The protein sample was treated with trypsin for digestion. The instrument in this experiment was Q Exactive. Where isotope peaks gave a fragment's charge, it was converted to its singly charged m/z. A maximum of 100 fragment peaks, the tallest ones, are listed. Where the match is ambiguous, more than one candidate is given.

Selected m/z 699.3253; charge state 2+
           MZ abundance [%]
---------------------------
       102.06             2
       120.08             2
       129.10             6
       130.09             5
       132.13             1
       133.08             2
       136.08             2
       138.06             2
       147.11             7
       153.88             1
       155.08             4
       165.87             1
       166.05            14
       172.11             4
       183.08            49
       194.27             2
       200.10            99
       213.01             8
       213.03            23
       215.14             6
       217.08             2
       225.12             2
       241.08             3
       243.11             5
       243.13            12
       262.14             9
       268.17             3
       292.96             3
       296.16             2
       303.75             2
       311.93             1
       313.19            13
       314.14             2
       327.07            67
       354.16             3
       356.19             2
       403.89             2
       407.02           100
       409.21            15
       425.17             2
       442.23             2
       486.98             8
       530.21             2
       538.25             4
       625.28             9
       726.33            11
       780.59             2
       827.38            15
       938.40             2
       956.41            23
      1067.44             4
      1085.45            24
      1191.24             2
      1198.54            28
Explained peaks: E immonium at 102.06, F immonium at 120.08, y1-18 at 129.10, y1-17 at 130.09, y1 at 147.11, a2 at 172.11, b2-17 at 183.08, b2 at 200.10, internal-LE-28 at 215.14, internal-SE at 217.08, internal-LE-18 at 225.12, internal-LE at 243.13, y2 at 262.14, b3-17 at 296.16, b3 at 313.19, y3 at 409.21, b4 at 442.23, y4 at 538.25, y5 at 625.28, y6 at 726.33, y7 at 827.38, y8-18 at 938.40, y8 at 956.41, y9 at 1085.45, y10 at 1198.54
Assignment: AQLEETTSEFDK
Chance of being right: 99%
Alternative assignments: -
Formula: C59H92N14O25
Calculated mass: 1396.6358 Da
Precursor error: +0.2 ppm
Measured neutral mass: 1396.636 Da
Order not shown by the fragments: A1-Q2